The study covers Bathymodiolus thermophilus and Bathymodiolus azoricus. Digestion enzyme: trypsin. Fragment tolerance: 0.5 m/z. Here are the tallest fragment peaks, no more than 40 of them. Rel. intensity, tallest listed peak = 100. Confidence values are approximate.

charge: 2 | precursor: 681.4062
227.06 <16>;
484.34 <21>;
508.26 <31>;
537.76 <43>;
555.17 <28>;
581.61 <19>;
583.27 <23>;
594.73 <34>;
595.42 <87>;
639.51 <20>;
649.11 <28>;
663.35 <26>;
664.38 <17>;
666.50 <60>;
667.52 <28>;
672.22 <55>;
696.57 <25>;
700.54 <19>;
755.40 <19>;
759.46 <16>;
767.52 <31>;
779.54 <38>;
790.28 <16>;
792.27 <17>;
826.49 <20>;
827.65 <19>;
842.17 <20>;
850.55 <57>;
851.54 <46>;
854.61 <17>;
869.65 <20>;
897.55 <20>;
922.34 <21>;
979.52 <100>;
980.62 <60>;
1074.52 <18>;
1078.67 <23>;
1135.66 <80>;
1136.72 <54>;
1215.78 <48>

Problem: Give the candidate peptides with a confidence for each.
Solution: {"LLGVEALASYVVK": "high, 99%"}

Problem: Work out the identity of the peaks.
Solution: 979.52 y9 | 595.42 y5 | 1135.66 y11 | 980.62 y9 M+1 | 666.50 y6 | 850.55 y8 | 672.22 precursor-H2O^2+ | 1136.72 y11 M+1 | 1215.78 b12 | 779.54 y7 | 508.26 y4 | 767.52 b8 | 667.52 y6 M+1 | 696.57 b7 | 583.27 b6 | 1078.67 y10 | 484.34 a5 | 854.61 b9